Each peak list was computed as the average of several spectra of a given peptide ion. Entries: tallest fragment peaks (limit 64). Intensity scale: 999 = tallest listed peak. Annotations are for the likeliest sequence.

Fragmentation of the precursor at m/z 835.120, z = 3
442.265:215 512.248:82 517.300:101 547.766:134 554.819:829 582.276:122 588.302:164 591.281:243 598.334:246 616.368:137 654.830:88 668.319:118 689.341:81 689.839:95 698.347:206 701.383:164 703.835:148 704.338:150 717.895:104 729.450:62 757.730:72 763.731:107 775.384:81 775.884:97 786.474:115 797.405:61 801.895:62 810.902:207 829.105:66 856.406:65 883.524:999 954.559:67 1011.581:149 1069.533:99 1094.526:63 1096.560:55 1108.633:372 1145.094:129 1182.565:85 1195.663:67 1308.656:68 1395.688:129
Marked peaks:
mz,ion
517.30,y5
616.37,y6 +V
729.45,y7 +L
786.47,y8 +G
883.52,y9 +P
442.27,y9 2+
954.56,y10 +A
1011.58,y11 +G
1108.63,y12 +P
554.82,y12 2+
1195.66,y13 +S
598.33,y13 2+
717.90,y16 2+ +PAA
1096.56,y23 2+
1145.09,y24 2+ +P
763.73,y24 3+
797.41,y25 3+ +T
1069.53,b10
1308.66,b13 +PAA
654.83,b13 2+
1395.69,b14 +S
698.35,b14 2+
775.38,b16 2+ +PG
810.90,b17 2+ +A
689.34,b14-H2O 2+
801.90,b17-H2O 2+
829.11,parent-H2O 3+
689.84,b14-H2O 2+ M+1
775.88,b16 2+ M+1
Potential peptides:
  ITPPGFHAFTPAASPGAPGLVAVATR | highly likely
Chemical formula: C116H179N31O31
Calculated monoisotopic mass: 2502.3383 Da
Bonds covered: 13 of 25
Order not fixed by the main ion series: P4-T10, P11-A13, A22-R26

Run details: Origin (species): Zea mays. Fragmentation technique: CID.